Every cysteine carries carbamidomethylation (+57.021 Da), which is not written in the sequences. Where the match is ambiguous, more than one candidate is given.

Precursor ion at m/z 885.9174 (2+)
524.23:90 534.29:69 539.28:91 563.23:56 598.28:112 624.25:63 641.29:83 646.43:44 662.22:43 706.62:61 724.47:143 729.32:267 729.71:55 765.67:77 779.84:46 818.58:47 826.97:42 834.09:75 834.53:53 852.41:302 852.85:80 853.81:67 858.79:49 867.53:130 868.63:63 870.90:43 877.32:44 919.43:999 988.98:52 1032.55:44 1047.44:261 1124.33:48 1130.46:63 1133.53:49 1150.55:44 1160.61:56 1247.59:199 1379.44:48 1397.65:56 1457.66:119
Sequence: GGAQPLSLQPCGACGAAR
ID confidence: highly likely, 90%
Precursor error: -5.6 ppm
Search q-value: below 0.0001
Species: Prymnesium parvum
Residues whose order the peaks leave open: G1-Q4, P5-L6, P10-C11, G12-A13, G15-R18
What each peak is: 534.29 = y5, 662.22 = y7, 919.43 = y9, 1047.44 = y10, 1160.61 = y11, 1247.59 = y12, 624.25 = y12++, 1457.66 = y14, 729.32 = y14++, 724.47 = b8, 852.41 = b9, 1397.65 = b14, 834.53 = b9-H2O, 524.23 = b6 or y10++

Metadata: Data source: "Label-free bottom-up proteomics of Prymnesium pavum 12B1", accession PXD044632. Species: Prymnesium parvum. Recorded for this sample: strain: 12B1; material: lyophilized cell pellet; extract: tryptic peptides (urea/SDS lysate). The proteins had been digested by trypsin. MS instrument: Orbitrap Fusion | fragmentation: CID. Expect fragment mass errors of up to 0.5 m/z.